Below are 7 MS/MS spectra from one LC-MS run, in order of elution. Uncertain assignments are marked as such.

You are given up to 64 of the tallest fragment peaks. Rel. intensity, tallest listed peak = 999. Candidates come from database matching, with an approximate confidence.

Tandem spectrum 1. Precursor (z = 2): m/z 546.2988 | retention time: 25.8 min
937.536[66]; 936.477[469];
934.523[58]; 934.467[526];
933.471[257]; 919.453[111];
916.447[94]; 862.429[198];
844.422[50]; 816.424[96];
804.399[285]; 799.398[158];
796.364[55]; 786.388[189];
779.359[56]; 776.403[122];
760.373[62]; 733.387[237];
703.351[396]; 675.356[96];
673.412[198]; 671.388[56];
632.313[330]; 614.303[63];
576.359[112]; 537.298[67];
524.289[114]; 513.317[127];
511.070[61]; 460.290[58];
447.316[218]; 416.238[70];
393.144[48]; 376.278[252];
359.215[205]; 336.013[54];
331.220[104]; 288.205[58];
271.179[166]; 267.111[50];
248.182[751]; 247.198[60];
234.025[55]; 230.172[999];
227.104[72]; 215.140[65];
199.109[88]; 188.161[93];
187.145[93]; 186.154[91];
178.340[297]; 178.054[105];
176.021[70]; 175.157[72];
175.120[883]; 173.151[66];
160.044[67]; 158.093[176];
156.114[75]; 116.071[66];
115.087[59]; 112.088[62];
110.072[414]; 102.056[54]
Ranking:
1. (+229.16)-Q(+0.98)GESATLR - 99%
Peak annotations:
175.120: y1
288.205: y2
460.290: y4
733.387: y7
359.215: b1
416.238: b2
632.313: b4
703.351: b5
804.399: b6
158.093: y1-NH3
271.179: y2-NH3
614.303: b4-H2O
786.388: b6-H2O
331.220: a1
675.356: a5
776.403: a6
537.298: p-H2O++
102.056: imm E
112.088: imm R-NH3
230.172: tag ion

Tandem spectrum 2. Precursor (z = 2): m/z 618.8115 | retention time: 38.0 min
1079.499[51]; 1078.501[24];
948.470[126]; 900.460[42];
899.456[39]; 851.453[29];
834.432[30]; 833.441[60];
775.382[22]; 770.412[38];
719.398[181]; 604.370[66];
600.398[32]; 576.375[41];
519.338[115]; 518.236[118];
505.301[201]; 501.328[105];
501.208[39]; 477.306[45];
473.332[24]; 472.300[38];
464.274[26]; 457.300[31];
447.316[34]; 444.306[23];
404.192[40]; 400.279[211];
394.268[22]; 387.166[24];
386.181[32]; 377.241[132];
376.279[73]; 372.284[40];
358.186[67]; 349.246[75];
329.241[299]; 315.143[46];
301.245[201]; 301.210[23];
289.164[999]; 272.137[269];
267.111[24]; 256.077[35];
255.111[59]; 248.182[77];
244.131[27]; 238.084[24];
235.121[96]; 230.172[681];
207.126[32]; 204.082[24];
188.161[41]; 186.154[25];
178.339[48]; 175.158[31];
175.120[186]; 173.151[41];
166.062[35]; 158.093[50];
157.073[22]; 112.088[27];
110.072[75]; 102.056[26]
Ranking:
1. (+229.16)-FQVDNN(+0.98)NR - 99%
Species: Homo sapiens
Peak annotations:
175.120: y1
289.164: y2
404.192: y3
518.236: y4
377.241: b1
505.301: b2
604.370: b3
719.398: b4
833.441: b5
948.470: b6
158.093: y1-NH3
272.137: y2-NH3
386.181: y3-H2O
387.166: y3-NH3
501.208: y4-NH3
349.246: a1
477.306: a2
576.375: a3
112.088: imm R-NH3
230.172: tag ion

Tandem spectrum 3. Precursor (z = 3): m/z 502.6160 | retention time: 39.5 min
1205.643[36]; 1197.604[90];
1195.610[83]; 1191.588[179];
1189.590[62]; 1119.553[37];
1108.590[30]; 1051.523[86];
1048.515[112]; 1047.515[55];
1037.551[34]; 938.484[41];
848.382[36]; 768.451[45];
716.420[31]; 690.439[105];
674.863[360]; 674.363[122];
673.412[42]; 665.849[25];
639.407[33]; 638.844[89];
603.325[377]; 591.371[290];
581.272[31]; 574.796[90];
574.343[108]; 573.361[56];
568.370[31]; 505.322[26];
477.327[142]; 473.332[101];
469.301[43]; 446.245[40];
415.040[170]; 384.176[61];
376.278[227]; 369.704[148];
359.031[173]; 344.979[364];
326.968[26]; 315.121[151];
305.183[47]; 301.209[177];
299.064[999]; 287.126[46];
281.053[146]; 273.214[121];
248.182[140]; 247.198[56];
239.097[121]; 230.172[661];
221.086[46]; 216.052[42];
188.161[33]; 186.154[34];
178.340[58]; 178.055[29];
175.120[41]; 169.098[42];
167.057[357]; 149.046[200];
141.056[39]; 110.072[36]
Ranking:
1. (+229.16)-APAVAEENPK(+229.16) plus a sodium ion in place of a proton (+21.982 Da), site not determined - 90%
Species: Homo sapiens
Peak annotations:
376.278: y1
473.332: y2
369.704: y4++
938.484: y6
1037.551: y7
1108.590: y8
1205.643: y9
603.325: y9++
301.209: b1
469.301: b3
568.370: b4
639.407: b5
768.451: b6
273.214: a1
230.172: tag ion

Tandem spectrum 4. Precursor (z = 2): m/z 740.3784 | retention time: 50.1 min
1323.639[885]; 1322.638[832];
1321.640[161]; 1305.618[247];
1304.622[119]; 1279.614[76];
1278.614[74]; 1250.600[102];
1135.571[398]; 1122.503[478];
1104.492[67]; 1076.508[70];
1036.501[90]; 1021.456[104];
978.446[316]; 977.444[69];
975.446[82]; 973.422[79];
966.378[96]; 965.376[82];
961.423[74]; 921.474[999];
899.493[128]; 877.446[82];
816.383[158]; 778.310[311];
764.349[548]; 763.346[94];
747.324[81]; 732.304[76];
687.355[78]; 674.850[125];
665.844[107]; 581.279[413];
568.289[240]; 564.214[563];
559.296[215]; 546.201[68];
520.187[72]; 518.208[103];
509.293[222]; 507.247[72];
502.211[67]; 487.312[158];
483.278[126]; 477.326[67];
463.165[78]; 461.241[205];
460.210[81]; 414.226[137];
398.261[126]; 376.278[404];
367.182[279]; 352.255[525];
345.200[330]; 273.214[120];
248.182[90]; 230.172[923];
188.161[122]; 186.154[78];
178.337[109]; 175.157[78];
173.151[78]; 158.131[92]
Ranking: not identified

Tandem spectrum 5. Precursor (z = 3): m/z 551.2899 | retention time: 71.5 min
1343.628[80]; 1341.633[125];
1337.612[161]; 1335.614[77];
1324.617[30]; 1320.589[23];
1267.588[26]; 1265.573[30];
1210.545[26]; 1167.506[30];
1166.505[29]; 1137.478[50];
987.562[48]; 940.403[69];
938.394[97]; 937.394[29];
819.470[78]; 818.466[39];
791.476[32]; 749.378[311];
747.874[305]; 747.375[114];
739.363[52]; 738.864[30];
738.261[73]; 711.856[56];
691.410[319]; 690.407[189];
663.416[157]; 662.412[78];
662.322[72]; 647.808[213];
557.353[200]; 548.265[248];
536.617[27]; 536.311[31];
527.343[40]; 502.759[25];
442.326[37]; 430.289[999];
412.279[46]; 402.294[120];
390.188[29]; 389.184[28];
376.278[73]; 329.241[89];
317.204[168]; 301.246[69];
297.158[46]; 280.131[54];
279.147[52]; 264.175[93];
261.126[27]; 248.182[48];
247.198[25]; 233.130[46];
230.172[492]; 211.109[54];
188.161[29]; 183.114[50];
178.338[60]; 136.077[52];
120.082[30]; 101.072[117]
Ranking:
1. (+229.16)-VIDC(+57.02)LYTC(+57.02)K(+229.16) plus a sodium ion in place of a proton (+21.982 Da), site not determined - 40%
2. another sequence or form - 60%
Peak annotations:
376.278: y1
536.311: y2
1210.545: y7
662.322: y8++
329.241: b1
442.326: b2
739.363: b4
301.246: a1
136.077: imm Y
230.172: tag ion

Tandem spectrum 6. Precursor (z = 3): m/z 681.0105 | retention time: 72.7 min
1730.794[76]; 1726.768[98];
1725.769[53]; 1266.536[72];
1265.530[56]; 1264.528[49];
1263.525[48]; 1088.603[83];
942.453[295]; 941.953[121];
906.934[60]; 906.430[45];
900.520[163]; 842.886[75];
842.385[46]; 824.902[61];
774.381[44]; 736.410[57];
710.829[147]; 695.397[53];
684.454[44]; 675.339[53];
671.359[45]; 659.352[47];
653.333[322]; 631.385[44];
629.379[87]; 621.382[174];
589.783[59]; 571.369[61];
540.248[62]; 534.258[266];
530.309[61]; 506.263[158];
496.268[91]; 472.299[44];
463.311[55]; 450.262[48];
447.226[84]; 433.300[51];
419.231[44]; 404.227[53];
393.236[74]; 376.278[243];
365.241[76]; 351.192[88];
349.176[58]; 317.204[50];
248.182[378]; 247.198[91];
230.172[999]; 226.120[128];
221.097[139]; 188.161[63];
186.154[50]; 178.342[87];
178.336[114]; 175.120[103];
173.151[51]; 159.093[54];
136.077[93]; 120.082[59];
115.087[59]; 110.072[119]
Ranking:
1. (+229.16)-YTC(+57.02)MAQTVVDSASK(+229.16) with a sodium ion in place of a proton (+21.982 Da) (unlocalised) - 40%
2. another sequence or form - 60%
Peak annotations:
376.278: y1
463.311: y2
621.382: y4
774.381: y12++
824.902: y13++
393.236: b1
365.241: a1
675.339: p-NH3+++
136.077: imm Y
230.172: tag ion

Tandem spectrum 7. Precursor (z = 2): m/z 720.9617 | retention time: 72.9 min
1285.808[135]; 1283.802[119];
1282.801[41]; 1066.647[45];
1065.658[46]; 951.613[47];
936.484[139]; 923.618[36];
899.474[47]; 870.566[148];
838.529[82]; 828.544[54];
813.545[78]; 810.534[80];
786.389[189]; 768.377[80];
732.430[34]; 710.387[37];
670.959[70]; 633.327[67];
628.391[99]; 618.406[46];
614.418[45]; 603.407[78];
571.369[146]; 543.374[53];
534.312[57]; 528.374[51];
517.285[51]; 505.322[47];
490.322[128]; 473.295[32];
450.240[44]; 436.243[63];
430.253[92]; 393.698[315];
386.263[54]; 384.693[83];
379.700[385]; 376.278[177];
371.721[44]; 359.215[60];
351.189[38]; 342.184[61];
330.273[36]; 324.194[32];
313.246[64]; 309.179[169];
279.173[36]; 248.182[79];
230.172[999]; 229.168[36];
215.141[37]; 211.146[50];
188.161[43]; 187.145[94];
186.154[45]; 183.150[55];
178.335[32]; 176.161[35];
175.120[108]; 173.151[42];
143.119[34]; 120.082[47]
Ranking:
1. (+229.16)-LK(+100.02)GPLLNK(+229.16) - 90%
Species: Homo sapiens
Peak annotations:
376.278: y1
490.322: y2
603.407: y3
813.545: y5
870.566: y6
571.369: b2
628.391: b3
838.529: b5
951.613: b6
1065.658: b7
473.295: y2-NH3
543.374: a2
810.534: a5
923.618: a6
230.172: tag ion

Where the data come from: The study covers Homo sapiens and Rattus norvegicus. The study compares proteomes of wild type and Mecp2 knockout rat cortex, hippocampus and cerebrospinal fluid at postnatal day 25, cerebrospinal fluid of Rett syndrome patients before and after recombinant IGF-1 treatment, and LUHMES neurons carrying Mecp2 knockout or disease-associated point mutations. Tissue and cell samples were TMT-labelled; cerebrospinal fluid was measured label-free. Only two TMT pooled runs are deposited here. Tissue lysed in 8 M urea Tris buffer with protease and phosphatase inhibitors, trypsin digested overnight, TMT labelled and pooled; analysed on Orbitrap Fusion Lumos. Cleaved with trypsin. Spectra from Orbitrap Fusion Lumos, fragmentation method HCD.